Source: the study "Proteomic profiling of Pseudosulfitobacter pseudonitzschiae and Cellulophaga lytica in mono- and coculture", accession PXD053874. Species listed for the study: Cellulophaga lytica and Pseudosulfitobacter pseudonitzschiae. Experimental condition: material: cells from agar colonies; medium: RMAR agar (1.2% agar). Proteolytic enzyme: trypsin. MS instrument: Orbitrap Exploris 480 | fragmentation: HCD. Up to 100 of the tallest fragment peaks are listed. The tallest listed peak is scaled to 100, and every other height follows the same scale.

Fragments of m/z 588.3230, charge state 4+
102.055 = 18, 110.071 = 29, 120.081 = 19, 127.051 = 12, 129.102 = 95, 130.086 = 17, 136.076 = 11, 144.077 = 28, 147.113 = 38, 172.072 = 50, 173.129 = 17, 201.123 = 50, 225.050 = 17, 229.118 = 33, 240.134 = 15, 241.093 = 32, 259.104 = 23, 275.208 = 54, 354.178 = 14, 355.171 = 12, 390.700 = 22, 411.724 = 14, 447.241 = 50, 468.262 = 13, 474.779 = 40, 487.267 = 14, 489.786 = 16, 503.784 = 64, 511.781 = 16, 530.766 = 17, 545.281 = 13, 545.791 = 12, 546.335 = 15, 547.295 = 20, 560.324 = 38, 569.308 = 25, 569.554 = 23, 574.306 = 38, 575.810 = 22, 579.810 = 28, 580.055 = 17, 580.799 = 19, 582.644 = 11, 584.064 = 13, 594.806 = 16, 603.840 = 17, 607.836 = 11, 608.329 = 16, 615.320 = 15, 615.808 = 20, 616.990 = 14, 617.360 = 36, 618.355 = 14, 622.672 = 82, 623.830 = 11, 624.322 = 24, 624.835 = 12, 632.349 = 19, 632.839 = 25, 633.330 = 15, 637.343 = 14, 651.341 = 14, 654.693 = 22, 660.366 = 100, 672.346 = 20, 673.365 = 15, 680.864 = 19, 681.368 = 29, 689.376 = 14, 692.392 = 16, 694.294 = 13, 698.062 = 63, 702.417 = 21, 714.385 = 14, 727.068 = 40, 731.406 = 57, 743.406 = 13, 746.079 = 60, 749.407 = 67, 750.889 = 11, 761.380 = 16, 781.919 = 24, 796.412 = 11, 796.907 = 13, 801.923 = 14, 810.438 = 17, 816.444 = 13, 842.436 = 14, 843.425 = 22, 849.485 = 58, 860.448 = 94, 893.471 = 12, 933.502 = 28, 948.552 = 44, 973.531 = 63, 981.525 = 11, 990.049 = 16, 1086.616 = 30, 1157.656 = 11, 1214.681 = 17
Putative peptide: NGSLLFRPGGHGALIENLNDKK (0.99)
Modifications: none; Precursor mass error: +3.2 ppm; Protein match: DUF4301 domain-containing protein (Celly_1009, F0RE76); Species: Cellulophaga lytica; Measured neutral mass: 2349.263 Da
Labelled peaks:
mz,ion
102.055,Imm-E
110.071,Imm-H
120.081,Imm-F
129.102,y1-H2O
130.086,y1-NH3
144.077,a2
147.113,y1
172.072,b2
173.129,SL-CO internal
201.123,SL internal
241.093,b3-H2O
259.104,b3
275.208,y2
354.178,b4-H2O
487.267,y8++
584.064,precursor-NH3++++
607.836,y11++
615.320,b6-NH3
617.360,y5
622.672,y17+++
623.830,b13-H2O++
624.322,b13-NH3++
660.366,y18+++
680.864,b14-NH3++
681.368,b14-NH3++ iso1
689.376,b14++
698.062,y19+++
714.385,y6-NH3
727.068,y20+++
731.406,y6
746.079,y21+++
781.919,y15++
801.923,b16-NH3++
810.438,b16++
842.436,y7-H2O
843.425,y7-NH3
860.448,y7
933.502,y17++
973.531,y8
981.525,b10-H2O
990.049,y18++
1086.616,y9
1157.656,y10
1214.681,y11